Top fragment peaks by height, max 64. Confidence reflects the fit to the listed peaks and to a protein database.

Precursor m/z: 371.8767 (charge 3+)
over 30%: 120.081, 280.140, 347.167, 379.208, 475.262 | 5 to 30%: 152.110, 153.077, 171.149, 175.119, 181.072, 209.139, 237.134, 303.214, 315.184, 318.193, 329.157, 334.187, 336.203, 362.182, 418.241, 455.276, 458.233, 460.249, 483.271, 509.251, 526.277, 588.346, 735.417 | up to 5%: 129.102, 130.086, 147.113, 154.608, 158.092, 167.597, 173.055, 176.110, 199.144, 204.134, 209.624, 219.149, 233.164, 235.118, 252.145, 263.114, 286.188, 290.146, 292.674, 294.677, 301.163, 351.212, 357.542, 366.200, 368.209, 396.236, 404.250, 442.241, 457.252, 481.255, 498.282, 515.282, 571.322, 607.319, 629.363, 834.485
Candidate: [+43.0058]-HVVFIGDRK
Confidence: fairly high
Modifications: carbamylation on the N-terminus
Theoretical neutral mass: 1112.6091 Da
Precursor error: -0.7 ppm
Explained intensity: 64%
From protein: 40S ribosomal protein S7 (LOC113494209, A0A7E5VIY2)
Residues: 87-95
Organism: Trichoplusia ni
Residues whose order the peaks leave open: none
Annotation:
y1	147.113
y2	303.214
y2^2	152.110
y3	418.241
y3^2	209.624
y4	475.262
y5	588.346
y5^2	294.677
y6	735.417
y6^2	368.209
y7	834.485
b1	181.072
b2	280.140
b3	379.208
b4	526.277
y1-H2O	129.102
y1-NH3	130.086
y2-NH3	286.188
y4-H2O	457.252
y4-NH3	458.233
y5-NH3	571.322
a1	153.077
a2	252.145
a3	351.212
a4	498.282
precursor-NH3^3	366.200
int VV-CO	171.149
int GD	173.055
int VV	199.144
int GDR	329.157
int IGDR	442.241
F immonium	120.081

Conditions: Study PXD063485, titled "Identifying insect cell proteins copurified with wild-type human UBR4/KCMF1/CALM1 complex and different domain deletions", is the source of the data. Organism(s): Trichoplusia ni. The sample: strain: High Five cells; material: purified recombinant human UBR4/KCMF1/CALM1 complex with copurified insect proteins; extract: HisTrap affinity and size-exclusion purification. The protease used was trypsin. Fragment spectra were generated by HCD and measured on Orbitrap Exploris 480.